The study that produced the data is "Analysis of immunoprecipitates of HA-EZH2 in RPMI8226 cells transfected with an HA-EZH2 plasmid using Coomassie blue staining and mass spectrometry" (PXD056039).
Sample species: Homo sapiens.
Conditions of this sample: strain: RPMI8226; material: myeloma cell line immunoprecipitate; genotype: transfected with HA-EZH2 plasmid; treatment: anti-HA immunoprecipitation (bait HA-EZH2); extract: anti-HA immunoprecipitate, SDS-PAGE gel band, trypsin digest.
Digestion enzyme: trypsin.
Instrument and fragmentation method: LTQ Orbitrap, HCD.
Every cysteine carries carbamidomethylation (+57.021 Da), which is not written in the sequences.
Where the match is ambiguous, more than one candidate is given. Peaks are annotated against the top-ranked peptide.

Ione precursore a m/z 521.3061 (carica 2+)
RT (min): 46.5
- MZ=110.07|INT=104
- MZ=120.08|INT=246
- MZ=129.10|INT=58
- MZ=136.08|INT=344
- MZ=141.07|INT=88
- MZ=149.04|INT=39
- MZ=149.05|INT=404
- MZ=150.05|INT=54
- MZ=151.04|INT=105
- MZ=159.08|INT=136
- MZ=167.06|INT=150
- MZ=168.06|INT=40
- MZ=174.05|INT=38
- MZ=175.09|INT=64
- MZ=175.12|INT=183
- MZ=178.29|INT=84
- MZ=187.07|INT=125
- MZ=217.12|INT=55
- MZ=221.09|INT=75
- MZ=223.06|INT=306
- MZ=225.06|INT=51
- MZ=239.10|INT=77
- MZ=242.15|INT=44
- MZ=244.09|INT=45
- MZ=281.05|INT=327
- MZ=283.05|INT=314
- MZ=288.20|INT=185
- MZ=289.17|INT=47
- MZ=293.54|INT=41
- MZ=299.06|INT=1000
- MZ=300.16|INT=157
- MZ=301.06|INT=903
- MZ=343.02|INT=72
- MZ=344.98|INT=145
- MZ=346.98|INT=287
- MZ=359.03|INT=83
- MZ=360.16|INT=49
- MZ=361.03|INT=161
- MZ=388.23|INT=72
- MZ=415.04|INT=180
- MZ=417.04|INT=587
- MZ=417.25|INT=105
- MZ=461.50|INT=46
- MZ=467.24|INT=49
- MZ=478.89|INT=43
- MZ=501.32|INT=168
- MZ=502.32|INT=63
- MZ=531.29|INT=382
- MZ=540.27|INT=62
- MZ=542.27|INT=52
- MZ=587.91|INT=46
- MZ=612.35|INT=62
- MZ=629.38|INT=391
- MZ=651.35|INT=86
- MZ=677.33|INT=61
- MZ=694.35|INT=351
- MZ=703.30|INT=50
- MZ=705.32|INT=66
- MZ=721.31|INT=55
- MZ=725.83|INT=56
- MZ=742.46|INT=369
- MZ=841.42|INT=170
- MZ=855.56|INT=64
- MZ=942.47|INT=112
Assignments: y(1) = 175.12, y(2) = 289.17, y(3) = 388.23, y(4) = 501.32, y(5) = 629.38, y(6) = 742.46, y(7) = 855.56, b(2) = 187.07, b(3) = 300.16, y(5)-NH3 = 612.35, a(2) = 159.08
Peptide candidates: {"GEILQIVNR": "very strong"}
Modifications: none
Formula: C45H80N14O14
Theoretical neutral mass: 1040.5978 Da
Mass error: -0.2 ppm
Cleavages seen: 7 of 8
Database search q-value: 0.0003
Protein match: Protein PALS2 (PALS2, Q9NZW5)
Location: 246-254
Protein's organism: Homo sapiens